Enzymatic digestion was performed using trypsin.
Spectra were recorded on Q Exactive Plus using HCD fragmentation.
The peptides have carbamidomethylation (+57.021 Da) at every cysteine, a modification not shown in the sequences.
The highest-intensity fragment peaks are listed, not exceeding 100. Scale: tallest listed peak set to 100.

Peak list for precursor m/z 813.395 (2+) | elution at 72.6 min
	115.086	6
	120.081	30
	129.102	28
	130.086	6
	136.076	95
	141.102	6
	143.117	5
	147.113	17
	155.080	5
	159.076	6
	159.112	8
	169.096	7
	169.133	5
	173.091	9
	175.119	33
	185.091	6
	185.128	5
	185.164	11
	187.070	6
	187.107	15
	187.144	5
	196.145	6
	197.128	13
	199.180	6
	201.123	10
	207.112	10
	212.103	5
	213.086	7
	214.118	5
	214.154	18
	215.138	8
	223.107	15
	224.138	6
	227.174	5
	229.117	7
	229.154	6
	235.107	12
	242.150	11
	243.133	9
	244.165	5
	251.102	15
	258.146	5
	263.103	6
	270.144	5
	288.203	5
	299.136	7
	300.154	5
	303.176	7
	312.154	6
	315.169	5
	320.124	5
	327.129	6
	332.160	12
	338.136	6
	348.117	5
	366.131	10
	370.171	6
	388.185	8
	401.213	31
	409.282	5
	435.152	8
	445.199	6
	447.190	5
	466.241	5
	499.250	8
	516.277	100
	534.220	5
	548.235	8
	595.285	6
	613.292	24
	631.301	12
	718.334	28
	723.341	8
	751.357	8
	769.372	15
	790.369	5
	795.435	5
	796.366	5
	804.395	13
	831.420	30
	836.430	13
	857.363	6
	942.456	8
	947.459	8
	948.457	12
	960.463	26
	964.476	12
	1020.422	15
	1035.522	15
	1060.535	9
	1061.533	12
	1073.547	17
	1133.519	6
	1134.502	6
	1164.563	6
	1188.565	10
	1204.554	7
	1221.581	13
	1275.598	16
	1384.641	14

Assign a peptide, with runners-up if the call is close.
QLYGEAQLQEYGAR
Reliability: 0.90
Not ruled out: none

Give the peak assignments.
imm(Y) at 136.076; y1 at 175.119; a2 at 214.154; b2-H2O at 224.138; b2 at 242.150; y3 at 303.176; b3-NH3 at 388.185; y4 at 466.241; internal QLQE at 499.250; y5 at 595.285; y6 at 723.341; b7 at 790.369; prec-H2O(2+) at 804.395; y7 at 836.430; y8-NH3 at 947.459; y8 at 964.476; y9 at 1035.522; y10 at 1164.563; y11-NH3 at 1204.554; y11 at 1221.581; y12 at 1384.641

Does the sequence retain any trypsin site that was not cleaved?
No.

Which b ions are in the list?
b2 and b7.